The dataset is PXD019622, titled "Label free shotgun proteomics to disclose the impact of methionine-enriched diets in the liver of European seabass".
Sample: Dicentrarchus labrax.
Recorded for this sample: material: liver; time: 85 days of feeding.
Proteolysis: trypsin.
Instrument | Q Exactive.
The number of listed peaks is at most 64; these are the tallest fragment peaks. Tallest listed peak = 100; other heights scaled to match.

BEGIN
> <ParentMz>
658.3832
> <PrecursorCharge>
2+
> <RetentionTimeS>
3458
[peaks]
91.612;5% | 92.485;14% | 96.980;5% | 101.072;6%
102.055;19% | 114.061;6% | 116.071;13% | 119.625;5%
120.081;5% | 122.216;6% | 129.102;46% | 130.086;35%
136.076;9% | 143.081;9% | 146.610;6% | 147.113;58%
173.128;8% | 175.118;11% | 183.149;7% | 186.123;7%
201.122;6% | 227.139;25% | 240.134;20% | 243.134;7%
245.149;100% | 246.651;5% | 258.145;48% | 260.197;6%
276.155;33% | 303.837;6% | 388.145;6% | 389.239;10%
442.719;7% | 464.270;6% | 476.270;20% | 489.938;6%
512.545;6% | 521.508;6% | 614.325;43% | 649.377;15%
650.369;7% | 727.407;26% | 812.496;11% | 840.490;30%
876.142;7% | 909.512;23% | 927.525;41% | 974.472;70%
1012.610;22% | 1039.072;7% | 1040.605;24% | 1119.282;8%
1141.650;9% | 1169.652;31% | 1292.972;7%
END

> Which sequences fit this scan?
RISQELLSLEK
Confidence: 99%
Alternative assignments: n/a

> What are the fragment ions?
- y_1 +K, 147.113
- y_2 +E, 276.155
- y_3 +L, 389.239
- y_4 +S, 476.270
- b_5, 614.325
- b_6 +L, 727.407
- b_7 +L, 840.490
- b_8 +S, 927.525
- b_8²⁺, 464.270
- b_9 +L, 1040.605
- b_10 +E, 1169.652
- y_1-H2O, 129.102
- y_1-NH3, 130.086
- y_2-H2O, 258.145
- y_10-H2O, 1141.650
- b_8-H2O, 909.512
- a_7, 812.496
- a_9, 1012.610
- precursor-H2O²⁺, 649.377
- internal IS-CO, 173.128
- internal IS, 201.122
- internal EL, 243.134
- imm. Q, 101.072
- imm. E, 102.055

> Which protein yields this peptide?
Peroxiredoxin-like 2A (DLA_Ib05040, E6ZHX8), residues 211 to 221; the same sequence is also encoded elsewhere (other genes: 1).

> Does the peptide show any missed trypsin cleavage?
1 found, after R1.

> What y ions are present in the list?
y1, y2, y3 and y4.